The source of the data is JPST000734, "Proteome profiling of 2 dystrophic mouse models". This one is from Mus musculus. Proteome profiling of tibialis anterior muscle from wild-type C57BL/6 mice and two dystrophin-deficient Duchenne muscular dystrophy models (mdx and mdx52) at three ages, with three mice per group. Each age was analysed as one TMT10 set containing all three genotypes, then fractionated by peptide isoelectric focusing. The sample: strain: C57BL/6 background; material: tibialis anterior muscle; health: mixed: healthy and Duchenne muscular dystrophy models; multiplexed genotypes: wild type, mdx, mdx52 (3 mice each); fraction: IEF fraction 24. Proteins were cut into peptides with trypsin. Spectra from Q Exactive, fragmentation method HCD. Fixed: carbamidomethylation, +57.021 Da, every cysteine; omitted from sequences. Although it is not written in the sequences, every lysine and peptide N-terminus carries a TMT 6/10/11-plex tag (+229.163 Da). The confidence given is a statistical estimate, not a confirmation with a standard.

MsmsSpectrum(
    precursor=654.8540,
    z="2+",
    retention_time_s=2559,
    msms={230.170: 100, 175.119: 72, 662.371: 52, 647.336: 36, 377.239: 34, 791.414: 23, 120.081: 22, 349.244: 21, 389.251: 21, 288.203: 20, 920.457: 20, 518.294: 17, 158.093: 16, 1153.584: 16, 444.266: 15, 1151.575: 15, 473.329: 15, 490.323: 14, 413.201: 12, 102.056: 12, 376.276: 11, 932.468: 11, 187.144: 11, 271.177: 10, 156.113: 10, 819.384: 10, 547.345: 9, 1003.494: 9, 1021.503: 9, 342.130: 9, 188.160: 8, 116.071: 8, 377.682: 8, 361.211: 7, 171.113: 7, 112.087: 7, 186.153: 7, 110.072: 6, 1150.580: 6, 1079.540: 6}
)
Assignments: none
Possible sequences: unidentified